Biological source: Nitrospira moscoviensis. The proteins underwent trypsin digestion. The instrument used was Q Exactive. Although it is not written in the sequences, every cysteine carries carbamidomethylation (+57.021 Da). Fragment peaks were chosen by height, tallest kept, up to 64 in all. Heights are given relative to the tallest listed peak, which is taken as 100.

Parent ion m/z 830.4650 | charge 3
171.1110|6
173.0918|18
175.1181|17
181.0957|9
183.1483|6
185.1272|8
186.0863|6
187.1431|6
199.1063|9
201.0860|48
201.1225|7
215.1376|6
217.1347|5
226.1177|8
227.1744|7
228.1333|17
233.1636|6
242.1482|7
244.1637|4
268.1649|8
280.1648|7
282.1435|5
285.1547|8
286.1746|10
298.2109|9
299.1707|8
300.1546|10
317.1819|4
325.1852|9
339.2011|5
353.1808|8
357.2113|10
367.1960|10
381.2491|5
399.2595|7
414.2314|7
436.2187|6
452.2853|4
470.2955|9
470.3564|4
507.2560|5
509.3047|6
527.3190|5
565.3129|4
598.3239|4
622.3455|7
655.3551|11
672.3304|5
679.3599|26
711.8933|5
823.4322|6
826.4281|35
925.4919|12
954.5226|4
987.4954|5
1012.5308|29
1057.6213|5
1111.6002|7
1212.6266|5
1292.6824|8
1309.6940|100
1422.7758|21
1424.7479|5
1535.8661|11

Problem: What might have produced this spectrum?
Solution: {"AEVQGLATAILLPTVSVFGGPVGHR": "very strong, 99%"}

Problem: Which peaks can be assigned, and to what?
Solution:
internal GL 171.1110
a2 173.0918
y1 175.1181
internal PT-H2O 181.0957
internal LA 185.1272
internal QG 186.0863
internal PT 199.1063
b2 201.0860
internal TV 201.1225
internal IL 227.1744
internal VQ 228.1333
internal GLA 242.1482
internal LAT-H2O 268.1649
b3-H2O 282.1435
internal VQG 285.1547
internal LAT 286.1746
internal AIL 298.2109
internal QGL 299.1707
b3 300.1546
internal LATA 357.2113
internal TAIL 399.2595
y5 565.3129
b6 598.3239
y6 622.3455
y13++ 655.3551
y7 679.3599
y14++ 711.8933
b9-H2O 823.4322
y8 826.4281
y9 925.4919
b10 954.5226
y10 1012.5308
y11 1111.6002
y12 1212.6266
y13-NH3 1292.6824
y13 1309.6940
y14 1422.7758
y15 1535.8661

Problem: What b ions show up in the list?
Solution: b2, b3, b6 and b10.